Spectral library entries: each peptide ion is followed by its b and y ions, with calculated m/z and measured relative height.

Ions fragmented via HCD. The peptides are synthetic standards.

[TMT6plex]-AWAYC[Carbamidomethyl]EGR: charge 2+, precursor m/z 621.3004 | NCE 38
1067.482: I = 6 "b7+"
1010.460: I = 9 "b6+"
941.393: I = 18 "y7+"
881.418: I = 9 "b5+"
755.314: I = 12 "y6+"
721.387: I = 22 "b4+"
684.277: I = 8 "y5+"
558.324: I = 44 "b3+"
521.214: I = 6 "y4+"
487.287: I = 24 "b2+"
361.183: I = 8 "y3+"
301.207: I = 64 "b1+"
232.140: I = 100 "y2+"
175.119: I = 39 "y1+"

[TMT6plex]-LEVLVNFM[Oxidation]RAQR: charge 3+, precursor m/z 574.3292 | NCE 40
1044.629: I = 4 "b7+"
897.561: I = 17 "b6+"
783.518: I = 25 "b5+"
773.934: I = 1 "b11++"
684.449: I = 86 "b4+"
571.365: I = 100 "b3+"
530.316: I = 2 "y4+"
472.297: I = 67 "b2+"
374.215: I = 19 "y3+"
343.254: I = 17 "b1+"
339.179: I = 2 "y5++"
303.178: I = 7 "y2+"
265.662: I = 8 "y4++"
175.119: I = 47 "y1+"

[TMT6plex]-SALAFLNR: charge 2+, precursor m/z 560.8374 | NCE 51
804.473: I = 2 "y7+"
733.436: I = 2 "y6+"
719.429: I = 6 "b5+"
620.352: I = 4 "y5+"
572.361: I = 74 "b4+"
549.314: I = 4 "y4+"
501.323: I = 100 "b3+"
402.246: I = 5 "y3+"
388.239: I = 79 "b2+"
317.202: I = 37 "b1+"
289.162: I = 7 "y2+"
175.119: I = 52 "y1+"

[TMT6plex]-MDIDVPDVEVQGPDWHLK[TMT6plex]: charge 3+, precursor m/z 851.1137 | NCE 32
1527.756: I = 2 "b12+"
1470.735: I = 4 "b11+"
1342.676: I = 9 "b10+"
1308.726: I = 4 "y9+"
1243.608: I = 19 "b9+"
1209.658: I = 6 "y8+"
1114.565: I = 9 "b8+"
1081.599: I = 32 "y7+"
1031.991: I = 2 "b16++"
1024.578: I = 19 "y6+"
1015.497: I = 30 "b7+"
927.525: I = 4 "y5+"
924.496: I = 4 "y14++"
874.962: I = 6 "y13++"
812.498: I = 21 "y4+"
803.417: I = 100 "b5+"
768.922: I = 6 "y11++"
719.388: I = 4 "y10++"
704.349: I = 47 "b4+"
654.867: I = 17 "y9++"
626.419: I = 38 "y3+"
605.333: I = 9 "y8++"
589.322: I = 6 "b3+"
541.303: I = 47 "y7++"
512.792: I = 32 "y6++"
489.360: I = 45 "y2+"
476.238: I = 15 "b2+"
406.753: I = 21 "y4++"
376.276: I = 40 "y1+"
361.211: I = 4 "b1+"
313.713: I = 19 "y3++"

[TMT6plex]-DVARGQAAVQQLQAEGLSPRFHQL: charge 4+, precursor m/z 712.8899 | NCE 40
1382.718: I = 4 "y12+"
1254.659: I = 9 "y11+"
1226.667: I = 3 "b21++"
1225.685: I = 5 "b10+"
1183.622: I = 8 "y10+"
1167.625: I = 2 "y21++"
1097.626: I = 4 "b9+"
1054.579: I = 15 "y9+"
998.558: I = 5 "b8+"
997.558: I = 3 "y8+"
927.521: I = 2 "b7+"
926.497: I = 2 "b16++"
884.474: I = 11 "y7+"
863.800: I = 1 "b22+++"
856.484: I = 2 "b6+"
833.465: I = 2 "b14++"
797.947: I = 7 "b13++"
797.442: I = 12 "y6+"
733.917: I = 15 "b12++"
700.389: I = 1 "y5+"
677.375: I = 80 "b11++"
613.346: I = 100 "b10++"
549.317: I = 75 "b9++"
544.288: I = 2 "y4+"
515.303: I = 2 "b3+"
499.783: I = 79 "b8++"
499.283: I = 5 "y8++"
464.264: I = 21 "b7++"
444.266: I = 3 "b2+"
428.746: I = 6 "b6++"
399.224: I = 2 "y6++"
397.219: I = 7 "y3+"
364.716: I = 4 "b5++"
352.198: I = 2 "y9+++"
345.197: I = 16 "b1+"
336.206: I = 3 "b4++"
260.160: I = 4 "y2+"
132.102: I = 4 "y1+"

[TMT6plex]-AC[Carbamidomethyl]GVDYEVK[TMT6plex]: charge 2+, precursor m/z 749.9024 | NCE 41
1198.598: I = 3 "y8+"
1123.529: I = 4 "b8+"
1038.567: I = 3 "y7+"
1024.461: I = 24 "b7+"
981.545: I = 2 "y6+"
895.418: I = 17 "b6+"
882.477: I = 9 "y5+"
767.450: I = 26 "y4+"
732.355: I = 100 "b5+"
617.328: I = 22 "b4+"
604.387: I = 15 "y3+"
518.259: I = 47 "b3+"
491.276: I = 2 "y6++"
475.344: I = 44 "y2+"
461.238: I = 39 "b2+"
376.276: I = 73 "y1+"
301.207: I = 62 "b1+"

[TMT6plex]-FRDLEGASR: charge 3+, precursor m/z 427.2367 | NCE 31
1018.552: I = 1 "b7+"
890.493: I = 1 "b5+"
747.363: I = 14 "y7+"
648.367: I = 1 "b3+"
632.336: I = 78 "y6+"
553.296: I = 54 "b8++"
533.340: I = 1 "b2+"
519.252: I = 53 "y5+"
509.780: I = 36 "b7++"
474.261: I = 24 "b6++"
452.236: I = 4 "y8++"
445.750: I = 23 "b5++"
390.210: I = 100 "y4+"
381.229: I = 4 "b4++"
377.239: I = 9 "b1+"
333.188: I = 9 "y3+"
324.687: I = 74 "b3++"
316.672: I = 2 "y6++"
267.173: I = 17 "b2++"
262.151: I = 13 "y2+"
195.608: I = 2 "y4++"
175.119: I = 78 "y1+"
167.098: I = 2 "y3++"

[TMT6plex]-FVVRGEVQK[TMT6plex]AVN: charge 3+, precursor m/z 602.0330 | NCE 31
1073.615: I = 26 "y8+"
887.551: I = 26 "y6+"
836.519: I = 12 "b11++"
788.483: I = 100 "y5+"
786.985: I = 18 "b10++"
714.430: I = 50 "y11++"
664.896: I = 15 "y10++"
660.424: I = 32 "y4+"
575.375: I = 24 "b3+"
572.837: I = 12 "b8++"
508.808: I = 12 "b7++"
476.307: I = 24 "b2+"
459.274: I = 65 "b6++"
377.239: I = 21 "b1+"
366.242: I = 41 "b4++"
232.129: I = 9 "y2+"
133.061: I = 18 "y1+"

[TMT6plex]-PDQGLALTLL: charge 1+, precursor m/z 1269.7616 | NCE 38
1138.667: I = 3 "b9+"
1025.583: I = 14 "b8+"
924.535: I = 28 "b7+"
811.451: I = 76 "b6+"
740.414: I = 72 "b5+"
627.330: I = 60 "b4+"
570.308: I = 30 "b3+"
442.250: I = 100 "b2+"
327.223: I = 1 "b1+"
245.186: I = 1 "y2+"

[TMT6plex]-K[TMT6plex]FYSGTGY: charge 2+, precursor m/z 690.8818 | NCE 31
1142.661: I = 6 "b6+"
1041.613: I = 16 "b5+"
984.592: I = 14 "b4+"
897.560: I = 16 "b3+"
794.336: I = 3 "y7+"
734.497: I = 16 "b2+"
600.345: I = 94 "b7++"
587.428: I = 27 "b1+"
571.834: I = 100 "b6++"
521.310: I = 57 "b5++"
492.800: I = 40 "b4++"
484.204: I = 6 "y5+"
340.150: I = 5 "y3+"
239.103: I = 19 "y2+"
182.081: I = 13 "y1+"

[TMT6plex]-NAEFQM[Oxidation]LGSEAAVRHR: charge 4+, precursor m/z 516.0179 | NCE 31
966.455: I = 3 "b6+"
819.420: I = 11 "b5+"
691.361: I = 20 "b4+"
685.852: I = 6 "y12++"
621.822: I = 40 "y11++"
567.347: I = 2 "y4+"
548.305: I = 72 "y10++"
544.293: I = 75 "b3+"
506.593: I = 1 "y13+++"
491.762: I = 100 "y9++"
463.252: I = 8 "y8++"
457.570: I = 1 "y12+++"
419.736: I = 2 "y7++"
415.250: I = 17 "b2+"
355.214: I = 6 "y6++"
344.213: I = 5 "b1+"
312.178: I = 3 "y2+"
175.119: I = 22 "y1+"

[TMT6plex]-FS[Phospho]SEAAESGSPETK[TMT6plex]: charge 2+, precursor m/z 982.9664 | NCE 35
1421.696: I = 7 "y12+"
1205.621: I = 13 "y10+"
1134.584: I = 11 "y9+"
1063.547: I = 10 "y8+"
847.472: I = 19 "y6+"
790.451: I = 9 "y5+"
760.312: I = 7 "b4+"
703.419: I = 61 "y4+"
606.366: I = 5 "y3+"
477.323: I = 34 "y2+"
377.239: I = 26 "b1+"
376.276: I = 100 "y1+"

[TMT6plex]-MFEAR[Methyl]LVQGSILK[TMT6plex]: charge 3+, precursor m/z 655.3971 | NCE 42
1362.740: I = 5 "b10+"
1090.628: I = 3 "b7+"
1086.708: I = 5 "y8+"
973.624: I = 11 "y7+"
874.556: I = 22 "y6+"
802.490: I = 10 "y12++"
794.958: I = 6 "b12++"
746.497: I = 42 "y5+"
738.416: I = 13 "b11++"
728.956: I = 3 "y11++"
708.359: I = 27 "b4+"
689.476: I = 16 "y4+"
681.874: I = 34 "b10++"
664.435: I = 27 "y10++"
637.322: I = 57 "b3+"
609.847: I = 6 "b8++"
602.444: I = 17 "y3+"
545.818: I = 3 "b7++"
508.279: I = 23 "b2+"
496.283: I = 4 "b6++"
489.360: I = 69 "y2+"
439.741: I = 14 "b5++"
376.276: I = 100 "y1+"
361.211: I = 44 "b1+"